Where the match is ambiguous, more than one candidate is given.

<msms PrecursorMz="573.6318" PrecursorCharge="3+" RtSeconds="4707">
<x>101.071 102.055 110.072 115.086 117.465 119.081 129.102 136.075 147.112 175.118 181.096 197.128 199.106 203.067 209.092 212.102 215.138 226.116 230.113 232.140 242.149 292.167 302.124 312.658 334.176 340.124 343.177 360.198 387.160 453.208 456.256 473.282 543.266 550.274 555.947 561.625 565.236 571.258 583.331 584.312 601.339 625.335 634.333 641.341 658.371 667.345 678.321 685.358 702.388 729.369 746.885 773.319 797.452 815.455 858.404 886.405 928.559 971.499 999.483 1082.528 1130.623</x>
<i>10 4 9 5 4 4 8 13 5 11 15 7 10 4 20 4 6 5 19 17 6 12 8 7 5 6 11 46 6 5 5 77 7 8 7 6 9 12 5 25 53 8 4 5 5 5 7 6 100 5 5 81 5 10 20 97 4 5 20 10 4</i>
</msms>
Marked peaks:
* 101.071 = imm Q
* 102.055 = a1
* 110.072 = imm H
* 175.118 = y1
* 197.128 = internal LT-H2O
* 199.106 = a2
* 203.067 = internal SD
* 209.092 = b2-H2O
* 212.102 = internal TQ-H2O
* 215.138 = internal LT
* 226.116 = internal PQ
* 230.113 = internal TQ
* 232.140 = y2
* 242.149 = internal QI
* 340.124 = internal HSD
* 360.198 = y3
* 387.160 = b7-H2O++
* 453.208 = internal HSDL
* 456.256 = y4-NH3
* 473.282 = y4
* 565.236 = internal PQHSD
* 571.258 = b5-H2O
* 584.312 = y5-NH3
* 601.339 = y5
* 625.335 = y11-H2O++
* 678.321 = internal PQHSDL
* 685.358 = y6-NH3
* 702.388 = y6
* 773.319 = b7-H2O
* 886.405 = b8-H2O
* 928.559 = y8
* 999.483 = b9-H2O
* 1130.623 = y10
Ranking: {"EPPQHSDLLTQIQGR": 0.99}
Chemical formula: C73H119N23O25
Intensity explained: 77%
Bonds covered: 8 of 14
Protein's organism: Mus musculus
Precursor neutral mass: 1717.874 Da

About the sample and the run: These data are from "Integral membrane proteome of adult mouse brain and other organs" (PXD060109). Material from Mus musculus was analysed. Sample details: genotype: wild type; material: spleen; extract: integral membrane fraction (carbonate-extracted); time: adult. Cleavage enzyme: trypsin.